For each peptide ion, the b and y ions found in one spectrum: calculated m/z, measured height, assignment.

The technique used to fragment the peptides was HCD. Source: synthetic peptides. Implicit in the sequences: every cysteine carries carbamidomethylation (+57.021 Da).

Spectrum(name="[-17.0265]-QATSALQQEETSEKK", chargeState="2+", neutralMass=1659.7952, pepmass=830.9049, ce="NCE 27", x=[147.113, 183.076, 275.208, 284.124, 371.156, 404.250, 442.193, 491.282, 553.770, 555.277, 592.330, 610.312, 645.830, 683.336, 689.346, 721.373, 739.870, 811.394, 850.415, 940.437, 978.474, 1069.480, 1106.532, 1170.527, 1219.616, 1290.654, 1377.686], intensity=[160, 10, 310, 210, 250, 70, 999, 210, 100, 549, 270, 320, 260, 90, 270, 240, 230, 110, 440, 100, 669, 30, 769, 30, 470, 130, 40], label=["y1", "b2", "y2", "b3", "b4", "y3", "b5", "y4", "y9(2+)", "b6", "y5", "y10(2+)", "y11(2+)", "b7", "y12(2+)", "y6", "y13(2+)", "b8", "y7", "b9", "y8", "b10", "y9", "b11", "y10", "y11", "y12"])

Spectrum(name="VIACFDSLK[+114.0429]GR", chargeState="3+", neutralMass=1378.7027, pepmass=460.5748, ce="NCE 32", x=[175.119, 213.160, 232.140, 284.197, 294.185, 337.701, 444.228, 468.749, 474.278, 548.764, 584.282, 587.362, 674.394, 706.323, 789.421, 936.490, 1096.520, 1167.557], intensity=[90, 220, 310, 30, 20, 20, 30, 40, 539, 100, 50, 260, 569, 10, 719, 999, 90, 40], label=["y1", "b2", "y2", "b3", "y4(2+)", "y5(2+)", "b4", "y7(2+)", "y3", "y8(2+)", "y9(2+)", "y4", "y5", "b6", "y6", "y7", "y8", "y9"])

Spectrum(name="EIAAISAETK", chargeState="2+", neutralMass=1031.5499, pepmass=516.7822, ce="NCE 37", x=[147.113, 243.134, 248.160, 314.171, 324.682, 360.200, 377.203, 385.208, 448.240, 535.272, 648.356, 719.393, 790.430], intensity=[130, 250, 659, 110, 20, 30, 170, 40, 260, 999, 470, 300, 480], label=["y1", "b2", "y2", "b3", "y6(2+)", "y7(2+)", "y3", "b4", "y4", "y5", "y6", "y7", "y8"])

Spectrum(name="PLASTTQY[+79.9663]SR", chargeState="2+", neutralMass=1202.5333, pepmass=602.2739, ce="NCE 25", x=[175.119, 211.144, 262.151, 282.181, 369.213, 418.171, 461.687, 470.261, 497.206, 505.181, 553.748, 571.309, 633.239, 699.367, 734.287, 835.335, 922.367, 993.404, 1106.488], intensity=[30, 649, 40, 460, 130, 10, 20, 50, 50, 90, 90, 10, 110, 20, 290, 230, 509, 999, 150], label=["y1", "b2", "y2", "b3", "b4", "y6(2+)", "y7(2+)", "b5", "y8(2+)", "y3", "y9(2+)", "b6", "y4", "b7", "y5", "y6", "y7", "y8", "y9"])

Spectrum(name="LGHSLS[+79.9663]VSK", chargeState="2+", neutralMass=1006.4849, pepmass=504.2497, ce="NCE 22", x=[147.113, 171.113, 234.145, 308.172, 333.213, 395.204, 419.197, 447.708, 500.212, 508.288, 613.296, 675.286, 700.328, 774.355, 837.387, 861.387, 894.408], intensity=[140, 30, 110, 270, 90, 70, 999, 290, 60, 50, 30, 20, 240, 20, 40, 40, 30], label=["y1", "b2", "y2", "b3", "y3", "b4", "y7(2+)", "y8(2+)", "y4", "b5", "y5", "b6", "y6", "b7", "y7", "b8", "y8"])

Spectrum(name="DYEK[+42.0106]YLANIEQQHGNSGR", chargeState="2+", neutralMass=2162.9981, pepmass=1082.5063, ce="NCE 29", x=[175.119, 232.140, 279.098, 319.172, 408.140, 433.215, 490.237, 578.246, 627.296, 712.355, 741.309, 755.354, 793.887, 854.393, 878.940, 883.413, 925.430, 995.451, 1012.456, 1039.473, 1152.557, 1239.583, 1310.620, 1423.704, 1586.767], intensity=[70, 70, 220, 130, 240, 220, 679, 929, 509, 130, 480, 290, 70, 130, 130, 509, 110, 70, 719, 90, 120, 859, 999, 669, 340], label=["y1", "y2", "b2", "y3", "b3", "y4", "y5", "b4", "y6", "y13(2+)", "b5", "y7", "y14(2+)", "b6", "y15(2+)", "y8", "b7", "b17(2+)", "y9", "b8", "b9", "y11", "y12", "y13", "y14"])

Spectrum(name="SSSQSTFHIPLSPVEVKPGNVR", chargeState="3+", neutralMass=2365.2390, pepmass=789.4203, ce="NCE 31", x=[175.071, 175.119, 271.656, 274.187, 335.703, 385.238, 390.162, 445.252, 449.759, 477.194, 499.293, 536.757, 542.305, 547.819, 591.336, 593.299, 636.815, 647.878, 670.399, 685.341, 696.404, 734.875, 752.946, 769.468, 799.396, 821.475, 862.369, 895.010, 898.510, 945.533, 975.453, 989.049, 997.579, 1072.506, 1094.632, 1181.664, 1185.590, 1272.622, 1294.748, 1391.801, 1468.743, 1597.786, 1696.854], intensity=[60, 60, 20, 10, 60, 20, 30, 40, 30, 20, 40, 20, 999, 290, 150, 20, 20, 10, 280, 60, 320, 20, 80, 230, 20, 40, 200, 20, 280, 20, 310, 30, 80, 20, 180, 60, 50, 90, 20, 210, 10, 30, 20], label=["b2", "y1", "y5(2+)", "y2", "y6(2+)", "y7(2+)", "b4", "y4", "y8(2+)", "b5", "y9(2+)", "b10(2+)", "y5", "y10(2+)", "y11(2+)", "b11(2+)", "b12(2+)", "y12(2+)", "y6", "b13(2+)", "y13(2+)", "b14(2+)", "y14(2+)", "y7", "b15(2+)", "y15(2+)", "b8", "y16(2+)", "y8", "y17(2+)", "b9", "y18(2+)", "y9", "b10", "y10", "y11", "b11", "b12", "y12", "y13", "b14", "b15", "b16"])

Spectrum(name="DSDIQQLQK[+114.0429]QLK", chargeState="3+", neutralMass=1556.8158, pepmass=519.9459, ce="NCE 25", x=[147.113, 203.066, 260.197, 315.700, 318.093, 379.730, 388.255, 431.177, 436.272, 500.301, 559.236, 564.330, 620.872, 630.393, 678.386, 687.294, 721.902, 758.452, 800.378, 871.536, 999.595, 1127.653], intensity=[150, 400, 80, 40, 310, 60, 100, 90, 170, 150, 50, 569, 519, 230, 999, 70, 140, 270, 20, 140, 120, 20], label=["y1", "b2", "y2", "y4(2+)", "b3", "y5(2+)", "y3", "b4", "y6(2+)", "y7(2+)", "b5", "y8(2+)", "y9(2+)", "y4", "y10(2+)", "b6", "y11(2+)", "y5", "b7", "y6", "y7", "y8"])

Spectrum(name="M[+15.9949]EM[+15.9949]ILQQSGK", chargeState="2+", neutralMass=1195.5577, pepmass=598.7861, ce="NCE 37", x=[147.113, 204.134, 277.085, 291.166, 419.225, 424.121, 525.268, 537.205, 547.283, 650.289, 660.367, 773.452, 920.487, 1049.530], intensity=[190, 390, 490, 689, 410, 509, 20, 150, 450, 30, 999, 589, 160, 50], label=["y1", "y2", "b2", "y3", "y4", "b3", "y9(2+)", "b4", "y5", "b5", "y6", "y7", "y8", "y9"])